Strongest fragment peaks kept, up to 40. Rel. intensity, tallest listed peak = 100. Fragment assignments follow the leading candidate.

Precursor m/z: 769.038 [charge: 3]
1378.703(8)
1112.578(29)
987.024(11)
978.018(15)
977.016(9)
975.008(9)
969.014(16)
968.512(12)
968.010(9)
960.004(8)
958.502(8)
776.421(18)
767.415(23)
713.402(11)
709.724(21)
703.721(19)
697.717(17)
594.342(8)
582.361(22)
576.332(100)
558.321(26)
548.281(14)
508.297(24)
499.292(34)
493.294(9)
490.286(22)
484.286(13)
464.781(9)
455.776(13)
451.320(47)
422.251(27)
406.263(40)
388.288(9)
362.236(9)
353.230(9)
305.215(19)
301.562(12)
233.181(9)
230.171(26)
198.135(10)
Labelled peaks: 576.332 -> b3-H3PO4, 451.320 -> y1, 406.263 -> b1, 1112.578 -> y8, 767.415 -> y12-H3PO4++, 582.361 -> y2, 305.215 -> cleaved tag, 548.281 -> b7-H3PO4++, 713.402 -> y3, 353.230 -> int PVR, 493.294 -> b2, 464.781 -> b6-H3PO4++, 958.502 -> y6
Peptide: [+304.2071]-TST[+79.9663]PVRS[+79.9663]PGGSTMMK[+304.2071] [0.98]
Modifications: a TMTpro tag on the N-terminus, phosphorylation on T3, phosphorylation on S7 and a TMTpro tag on K15
Matched intensity: 45%
Protein match: Paralemmin-1 (Palm, Q9Z0P4)
Position in protein: 151-165
Order not fixed by the main ion series: T3-S7, P8-G9, G10-T12

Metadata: The sample was sourced from Mus musculus. Sample details: material: brain. Proteins were proteolysed with trypsin. The instrument in this experiment was Q Exactive HF; ions were fragmented by HCD.